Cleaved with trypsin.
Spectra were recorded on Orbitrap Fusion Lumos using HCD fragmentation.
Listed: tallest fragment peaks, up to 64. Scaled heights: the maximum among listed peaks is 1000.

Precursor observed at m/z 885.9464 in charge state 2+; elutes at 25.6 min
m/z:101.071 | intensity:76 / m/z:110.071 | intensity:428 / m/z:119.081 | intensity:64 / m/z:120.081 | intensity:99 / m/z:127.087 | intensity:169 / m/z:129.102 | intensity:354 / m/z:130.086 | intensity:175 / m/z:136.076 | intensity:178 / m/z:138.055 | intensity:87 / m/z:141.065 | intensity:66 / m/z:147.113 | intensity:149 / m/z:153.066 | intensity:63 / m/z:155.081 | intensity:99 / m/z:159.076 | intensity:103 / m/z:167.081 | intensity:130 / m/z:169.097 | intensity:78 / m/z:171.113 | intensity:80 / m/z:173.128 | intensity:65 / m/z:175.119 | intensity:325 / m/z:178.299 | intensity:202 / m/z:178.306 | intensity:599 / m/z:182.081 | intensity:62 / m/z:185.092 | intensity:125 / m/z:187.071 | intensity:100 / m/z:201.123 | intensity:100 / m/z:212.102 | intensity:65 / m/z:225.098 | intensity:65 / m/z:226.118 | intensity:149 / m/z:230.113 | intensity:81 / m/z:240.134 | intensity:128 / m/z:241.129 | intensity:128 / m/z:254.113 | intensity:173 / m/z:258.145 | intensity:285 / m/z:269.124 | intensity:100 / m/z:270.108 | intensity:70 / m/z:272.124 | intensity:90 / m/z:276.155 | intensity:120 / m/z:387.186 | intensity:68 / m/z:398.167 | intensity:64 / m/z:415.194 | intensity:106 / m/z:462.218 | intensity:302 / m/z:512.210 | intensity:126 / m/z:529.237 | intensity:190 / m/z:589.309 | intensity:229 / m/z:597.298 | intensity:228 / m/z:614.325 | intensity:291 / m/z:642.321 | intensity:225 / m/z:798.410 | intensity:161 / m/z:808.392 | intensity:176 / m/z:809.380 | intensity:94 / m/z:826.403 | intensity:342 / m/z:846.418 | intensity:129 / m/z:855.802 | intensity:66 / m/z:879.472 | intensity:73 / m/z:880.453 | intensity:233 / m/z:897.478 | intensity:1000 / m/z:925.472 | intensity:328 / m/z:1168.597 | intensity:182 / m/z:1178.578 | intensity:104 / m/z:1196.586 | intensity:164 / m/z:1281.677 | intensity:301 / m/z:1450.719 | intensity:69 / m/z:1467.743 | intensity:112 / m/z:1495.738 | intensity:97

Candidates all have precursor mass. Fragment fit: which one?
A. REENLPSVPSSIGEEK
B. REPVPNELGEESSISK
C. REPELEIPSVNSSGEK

Answer: A
The counts of b and y ions that match are 11 for A, 1 for B and 3 for C.

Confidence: 99%
Peak annotations: a8 897.478 | y1-H2O 129.102 | b7 826.403 | b8 925.472 | y4 462.218 | a5 614.325 | y2-H2O 258.145 | b5 642.321 | b4 529.237 | a11 1168.597 | b7-H2O 808.392 | y1-NH3 130.086 | internal PSS-H2O 254.113 | b11 1196.586 | a7 798.410 | y1 147.113 | y8 846.418 | b4-NH3 512.210 | y2 276.155 | a14 1467.743 | b3 415.194 | b11-H2O 1178.578 | b2-NH3 269.124 | b14 1495.738 | b7-NH3 809.380 | internal PSS 272.124 | y3-H2O 387.186 | b3-NH3 398.167